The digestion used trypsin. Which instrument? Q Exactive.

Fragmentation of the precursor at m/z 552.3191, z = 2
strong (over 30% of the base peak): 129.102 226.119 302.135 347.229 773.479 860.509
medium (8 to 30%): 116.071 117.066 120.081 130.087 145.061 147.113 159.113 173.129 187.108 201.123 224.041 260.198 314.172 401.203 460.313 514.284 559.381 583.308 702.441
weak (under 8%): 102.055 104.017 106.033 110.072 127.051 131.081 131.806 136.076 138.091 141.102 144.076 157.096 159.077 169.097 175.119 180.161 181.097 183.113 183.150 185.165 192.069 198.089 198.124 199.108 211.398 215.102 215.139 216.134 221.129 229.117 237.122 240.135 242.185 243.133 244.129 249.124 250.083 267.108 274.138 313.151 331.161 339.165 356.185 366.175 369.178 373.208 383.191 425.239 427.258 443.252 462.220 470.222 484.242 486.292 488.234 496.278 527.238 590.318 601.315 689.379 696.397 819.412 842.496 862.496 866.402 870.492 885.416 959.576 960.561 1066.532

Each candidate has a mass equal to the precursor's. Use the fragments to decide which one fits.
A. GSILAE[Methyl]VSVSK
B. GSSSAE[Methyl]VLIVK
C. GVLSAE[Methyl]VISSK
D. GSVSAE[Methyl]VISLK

D.

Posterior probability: 90%
What each peak is: [(117.066, "a2"), (127.051, "b2-H2O"), (129.102, "y1-H2O"), (130.087, "y1-NH3"), (131.081, "internal SA-CO"), (145.061, "b2"), (147.113, "y1"), (159.077, "internal SA"), (159.113, "internal SV-CO"), (169.097, "internal SV-H2O"), (173.129, "internal IS-CO"), (183.113, "internal IS-H2O"), (187.108, "internal SV"), (201.123, "internal IS"), (215.102, "internal AE[Methyl]"), (215.139, "internal E[Methyl]V-CO"), (216.134, "a3"), (226.119, "b3-H2O"), (242.185, "y2-H2O"), (243.133, "internal E[Methyl]V"), (244.129, "b3"), (260.198, "y2"), (274.138, "internal SVS"), (302.135, "internal SAE[Methyl]"), (313.151, "b4-H2O"), (314.172, "internal AE[Methyl]V"), (331.161, "b4"), (347.229, "y3"), (401.203, "internal VSAE[Methyl]"), (427.258, "internal AE[Methyl]VI"), (443.252, "internal E[Methyl]VIS"), (460.313, "y4"), (559.381, "y5"), (702.441, "y6"), (773.479, "y7"), (842.496, "y8-H2O"), (860.509, "y8"), (959.576, "y9")]